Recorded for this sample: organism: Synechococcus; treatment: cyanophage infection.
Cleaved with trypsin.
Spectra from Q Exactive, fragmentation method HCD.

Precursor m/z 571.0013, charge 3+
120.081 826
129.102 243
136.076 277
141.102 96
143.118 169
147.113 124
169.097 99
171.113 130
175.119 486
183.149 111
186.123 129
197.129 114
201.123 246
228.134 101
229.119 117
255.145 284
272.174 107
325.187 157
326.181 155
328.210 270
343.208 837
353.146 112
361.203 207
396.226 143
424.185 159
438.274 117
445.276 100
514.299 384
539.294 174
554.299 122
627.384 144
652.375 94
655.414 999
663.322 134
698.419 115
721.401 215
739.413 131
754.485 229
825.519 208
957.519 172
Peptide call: (cam)-KAPGAGLSFAVPINLAK
Match probability: 55%
Alternatives: K(cam)APGAGLSFAVPINLAK (35%); something unlisted (10%)
Neutral mass: 1709.982 Da
Peak assignments, taking the likeliest candidate:
- y1, 147.11
- y4, 445.28
- y6, 655.41
- y6++, 328.21
- y7, 754.49
- y8, 825.52
- b1, 186.12
- b6, 539.29
- b7, 652.38
- b8, 739.41
- b10, 957.52
- y1-H2O, 129.10
- y2-NH3, 201.12
- b2-H2O++, 120.08
- b3-NH3++, 169.10
- b8-H2O, 721.40
- b8-H2O++, 361.20
- internal GL-CO, 143.12
- internal GL, 171.11
- internal VP, 197.13
- internal IN, 228.13
- internal PIN, 325.19
- internal PGAGL, 396.23
- internal PINL, 438.27